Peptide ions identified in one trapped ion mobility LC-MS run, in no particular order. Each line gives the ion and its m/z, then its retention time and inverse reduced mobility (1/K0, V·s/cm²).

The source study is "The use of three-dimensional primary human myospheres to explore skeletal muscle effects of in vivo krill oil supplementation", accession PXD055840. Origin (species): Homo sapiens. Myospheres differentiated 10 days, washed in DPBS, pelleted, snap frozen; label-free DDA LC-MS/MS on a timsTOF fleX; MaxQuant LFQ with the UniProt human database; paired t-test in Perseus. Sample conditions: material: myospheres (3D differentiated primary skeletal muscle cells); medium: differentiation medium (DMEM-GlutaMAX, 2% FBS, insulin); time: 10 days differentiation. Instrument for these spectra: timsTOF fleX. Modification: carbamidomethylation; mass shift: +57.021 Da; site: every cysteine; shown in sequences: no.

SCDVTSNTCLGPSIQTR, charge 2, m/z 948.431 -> 1/K0 1.070, RT 20.9 min
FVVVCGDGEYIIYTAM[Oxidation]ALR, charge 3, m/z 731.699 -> 1/K0 0.953, RT 39.0 min
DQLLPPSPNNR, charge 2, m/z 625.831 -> 1/K0 0.882, RT 20.6 min
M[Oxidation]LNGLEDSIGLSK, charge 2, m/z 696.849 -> 1/K0 0.943, RT 27.0 min
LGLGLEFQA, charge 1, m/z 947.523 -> 1/K0 1.277, RT 37.8 min
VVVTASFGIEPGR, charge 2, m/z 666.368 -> 1/K0 0.925, RT 28.5 min
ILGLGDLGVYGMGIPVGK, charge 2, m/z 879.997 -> 1/K0 1.086, RT 41.7 min
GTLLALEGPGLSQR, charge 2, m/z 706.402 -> 1/K0 0.966, RT 31.0 min
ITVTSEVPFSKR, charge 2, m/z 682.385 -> 1/K0 0.966, RT 21.7 min
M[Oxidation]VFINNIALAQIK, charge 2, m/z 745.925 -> 1/K0 0.973, RT 33.8 min
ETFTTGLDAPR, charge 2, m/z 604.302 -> 1/K0 0.920, RT 21.8 min
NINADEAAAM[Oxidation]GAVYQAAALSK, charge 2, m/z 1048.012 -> 1/K0 1.164, RT 31.9 min
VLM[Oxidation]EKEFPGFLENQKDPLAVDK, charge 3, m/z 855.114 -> 1/K0 0.958, RT 30.1 min
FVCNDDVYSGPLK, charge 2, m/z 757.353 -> 1/K0 0.975, RT 23.7 min
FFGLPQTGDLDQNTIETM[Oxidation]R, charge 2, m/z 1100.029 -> 1/K0 1.179, RT 34.5 min
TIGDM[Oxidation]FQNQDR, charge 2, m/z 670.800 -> 1/K0 0.899, RT 15.8 min
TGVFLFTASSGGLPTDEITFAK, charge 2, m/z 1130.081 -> 1/K0 1.240, RT 40.6 min
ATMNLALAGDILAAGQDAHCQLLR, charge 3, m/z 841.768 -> 1/K0 1.081, RT 38.9 min
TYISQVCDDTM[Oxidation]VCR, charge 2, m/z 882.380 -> 1/K0 1.046, RT 21.9 min
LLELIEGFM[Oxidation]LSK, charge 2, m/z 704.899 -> 1/K0 0.972, RT 39.5 min
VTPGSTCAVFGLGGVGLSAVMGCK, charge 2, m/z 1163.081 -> 1/K0 1.225, RT 39.8 min
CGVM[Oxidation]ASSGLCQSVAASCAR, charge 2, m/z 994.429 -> 1/K0 1.110, RT 19.5 min
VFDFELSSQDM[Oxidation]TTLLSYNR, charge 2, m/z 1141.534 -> 1/K0 1.210, RT 36.7 min
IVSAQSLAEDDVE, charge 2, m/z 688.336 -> 1/K0 0.930, RT 26.3 min
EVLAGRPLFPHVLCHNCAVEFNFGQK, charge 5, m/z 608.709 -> 1/K0 0.889, RT 31.2 min
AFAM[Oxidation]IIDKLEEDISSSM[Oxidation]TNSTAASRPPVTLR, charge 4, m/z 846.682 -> 1/K0 1.000, RT 38.6 min
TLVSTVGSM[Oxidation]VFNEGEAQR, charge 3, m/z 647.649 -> 1/K0 0.894, RT 30.5 min
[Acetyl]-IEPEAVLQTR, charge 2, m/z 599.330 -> 1/K0 0.876, RT 34.7 min
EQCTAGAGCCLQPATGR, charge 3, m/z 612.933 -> 1/K0 0.860, RT 13.3 min
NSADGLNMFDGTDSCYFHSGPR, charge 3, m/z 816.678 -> 1/K0 0.988, RT 30.5 min
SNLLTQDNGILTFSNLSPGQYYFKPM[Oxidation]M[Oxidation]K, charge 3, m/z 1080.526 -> 1/K0 1.063, RT 37.3 min
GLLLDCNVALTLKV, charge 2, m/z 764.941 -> 1/K0 1.010, RT 39.2 min
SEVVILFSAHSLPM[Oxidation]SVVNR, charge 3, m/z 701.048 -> 1/K0 0.948, RT 33.5 min
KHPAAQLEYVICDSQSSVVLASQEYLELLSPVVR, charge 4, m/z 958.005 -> 1/K0 1.104, RT 42.0 min
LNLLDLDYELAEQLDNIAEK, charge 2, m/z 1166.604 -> 1/K0 1.264, RT 42.1 min
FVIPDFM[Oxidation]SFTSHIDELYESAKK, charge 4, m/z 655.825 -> 1/K0 0.896, RT 41.3 min
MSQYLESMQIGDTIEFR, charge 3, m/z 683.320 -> 1/K0 0.904, RT 35.4 min
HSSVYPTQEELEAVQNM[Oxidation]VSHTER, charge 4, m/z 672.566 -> 1/K0 0.897, RT 27.7 min
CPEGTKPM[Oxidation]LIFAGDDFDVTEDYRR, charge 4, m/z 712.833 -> 1/K0 0.958, RT 30.7 min
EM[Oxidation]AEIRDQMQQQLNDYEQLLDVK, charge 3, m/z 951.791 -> 1/K0 0.987, RT 36.8 min
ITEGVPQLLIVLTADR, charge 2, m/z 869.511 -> 1/K0 1.089, RT 42.0 min
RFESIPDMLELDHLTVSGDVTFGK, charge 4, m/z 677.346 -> 1/K0 0.906, RT 37.7 min
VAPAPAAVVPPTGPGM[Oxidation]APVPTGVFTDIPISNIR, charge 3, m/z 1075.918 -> 1/K0 1.081, RT 40.1 min
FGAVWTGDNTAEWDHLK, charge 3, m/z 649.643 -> 1/K0 0.881, RT 30.8 min
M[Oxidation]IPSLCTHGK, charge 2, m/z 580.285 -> 1/K0 0.860, RT 12.8 min